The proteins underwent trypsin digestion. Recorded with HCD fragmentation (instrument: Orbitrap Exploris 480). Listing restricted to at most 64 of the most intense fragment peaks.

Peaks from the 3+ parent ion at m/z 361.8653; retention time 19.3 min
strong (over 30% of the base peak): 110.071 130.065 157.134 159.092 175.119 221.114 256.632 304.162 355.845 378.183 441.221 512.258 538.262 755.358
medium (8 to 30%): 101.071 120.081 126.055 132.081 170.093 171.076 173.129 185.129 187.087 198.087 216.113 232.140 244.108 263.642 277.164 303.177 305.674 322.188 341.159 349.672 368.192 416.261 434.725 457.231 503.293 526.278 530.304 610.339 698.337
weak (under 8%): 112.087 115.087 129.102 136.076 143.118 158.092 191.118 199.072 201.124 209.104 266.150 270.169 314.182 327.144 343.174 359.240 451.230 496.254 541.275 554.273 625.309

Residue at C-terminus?
That is arginine (R).

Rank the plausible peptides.
RWNPNIQR
How sure: 99%
Competing matches: n/a

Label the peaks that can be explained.
  101.071 Q immonium
  112.087 R-NH3 immonium
  158.092 y1-NH3
  159.092 W immonium
  175.119 y1
  303.177 y2
  314.182 y5++
  416.261 y3
  457.231 b3
  530.304 y4

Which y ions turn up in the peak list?
y1, y2, y3, y4 and y5.

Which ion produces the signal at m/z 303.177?
Assignment for m/z 303.177: y2, i.e. the last 2 residues (QR), charge 1+.

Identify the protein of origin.
Large ribosomal subunit protein bL28 (rpmB1, A0A2A2UEZ5, Streptomyces albidoflavus), residues 28 to 35.